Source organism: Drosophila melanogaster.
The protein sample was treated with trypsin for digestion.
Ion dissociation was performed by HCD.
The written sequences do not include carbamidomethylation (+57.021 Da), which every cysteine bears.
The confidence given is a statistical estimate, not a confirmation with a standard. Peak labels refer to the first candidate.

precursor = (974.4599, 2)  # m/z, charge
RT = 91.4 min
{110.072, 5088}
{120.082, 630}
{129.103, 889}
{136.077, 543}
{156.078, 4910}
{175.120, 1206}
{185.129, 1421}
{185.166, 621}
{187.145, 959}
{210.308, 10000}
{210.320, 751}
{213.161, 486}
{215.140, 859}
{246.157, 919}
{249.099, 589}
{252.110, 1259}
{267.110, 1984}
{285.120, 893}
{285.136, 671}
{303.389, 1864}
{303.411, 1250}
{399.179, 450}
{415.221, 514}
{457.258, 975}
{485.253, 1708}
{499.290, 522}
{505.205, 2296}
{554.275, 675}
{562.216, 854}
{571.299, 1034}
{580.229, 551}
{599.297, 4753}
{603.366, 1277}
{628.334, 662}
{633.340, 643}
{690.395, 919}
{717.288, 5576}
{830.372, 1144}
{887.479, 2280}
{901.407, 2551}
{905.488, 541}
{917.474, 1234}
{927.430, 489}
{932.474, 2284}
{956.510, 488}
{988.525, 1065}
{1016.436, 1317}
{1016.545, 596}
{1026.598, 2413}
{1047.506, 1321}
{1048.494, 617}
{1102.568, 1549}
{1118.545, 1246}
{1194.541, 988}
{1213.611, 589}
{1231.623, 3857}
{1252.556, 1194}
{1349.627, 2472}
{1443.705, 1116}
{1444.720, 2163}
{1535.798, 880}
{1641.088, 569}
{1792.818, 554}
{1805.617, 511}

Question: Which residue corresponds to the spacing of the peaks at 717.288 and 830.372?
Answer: Spacing 113.084 -> leucine or isoleucine (L/I), residue mass 113.084.

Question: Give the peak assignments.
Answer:
- y1 +H, 156.078
- y2 +E, 285.120
- y4 +GY, 505.205
- y6 +PD, 717.288
- y7 +L, 830.372
- y8 +A, 901.407
- y9 +N(+0.98), 1016.436
- y11 +HV, 1252.556
- y12 +P, 1349.627
- b4, 485.253
- b5 +N, 599.297
- b8 +PHV, 932.474
- b9 +N(+0.98), 1047.506
- b10 +A, 1118.545
- b11 +L, 1231.623
- b13 +PD, 1443.705
- b16 +GYE, 1792.818
- y2-18, 267.110
- b11-18, 1213.611
- a4, 457.258
- a5, 571.299
- int. AL, 185.129
- int. HN, 252.110
- int. FH, 285.136
- int. FHN, 399.179
- int. PDGYE, 562.216
- int. PHVN(+0.98)AL, 633.340
- H immonium, 110.072
- F immonium, 120.082
- Y immonium, 136.077

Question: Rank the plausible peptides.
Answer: SLFHNPHVN(+0.98)ALPDGYEH, probability 0.99

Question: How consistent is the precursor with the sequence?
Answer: Expected m/z 974.4528; deviation +7.2 ppm.

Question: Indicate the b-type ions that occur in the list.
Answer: b4, b5, b8, b9, b10, b11, b13 and b16.

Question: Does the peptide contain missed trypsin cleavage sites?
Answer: None were missed.

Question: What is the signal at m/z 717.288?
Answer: The ion observed at m/z 717.288 is y6. It represents the last 6 residues (PDGYEH), charge 1+.